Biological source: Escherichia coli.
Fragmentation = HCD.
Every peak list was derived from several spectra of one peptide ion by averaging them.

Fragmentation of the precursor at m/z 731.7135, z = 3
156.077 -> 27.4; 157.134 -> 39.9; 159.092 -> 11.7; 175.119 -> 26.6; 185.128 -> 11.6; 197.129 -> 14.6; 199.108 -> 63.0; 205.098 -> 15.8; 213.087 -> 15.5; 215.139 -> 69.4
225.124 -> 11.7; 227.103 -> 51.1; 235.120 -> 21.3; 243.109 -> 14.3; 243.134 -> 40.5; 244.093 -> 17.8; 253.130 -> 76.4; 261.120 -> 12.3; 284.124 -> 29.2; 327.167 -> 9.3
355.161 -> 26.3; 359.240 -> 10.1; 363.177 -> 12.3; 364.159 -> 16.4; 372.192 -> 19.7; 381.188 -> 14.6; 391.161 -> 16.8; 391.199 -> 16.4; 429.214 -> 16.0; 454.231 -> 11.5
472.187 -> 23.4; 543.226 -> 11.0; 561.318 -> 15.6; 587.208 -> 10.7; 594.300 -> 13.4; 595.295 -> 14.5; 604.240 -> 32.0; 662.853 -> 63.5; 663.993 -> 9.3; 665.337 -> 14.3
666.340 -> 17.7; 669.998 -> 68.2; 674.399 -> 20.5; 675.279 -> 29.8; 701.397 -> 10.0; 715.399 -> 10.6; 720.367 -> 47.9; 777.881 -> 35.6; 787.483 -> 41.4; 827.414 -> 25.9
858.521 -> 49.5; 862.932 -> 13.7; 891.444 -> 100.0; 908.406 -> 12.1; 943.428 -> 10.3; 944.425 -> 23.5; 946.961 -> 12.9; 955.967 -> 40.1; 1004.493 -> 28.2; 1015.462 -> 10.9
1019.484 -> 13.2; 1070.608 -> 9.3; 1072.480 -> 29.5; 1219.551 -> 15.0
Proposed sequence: AIPEGAVDNAQLRDVNEAIR[Acetyl]
P(correct): 0.60
Runners-up: none
Explained peaks: [(157.134, "a2"), (372.192, "y6++"), (185.128, "b2")]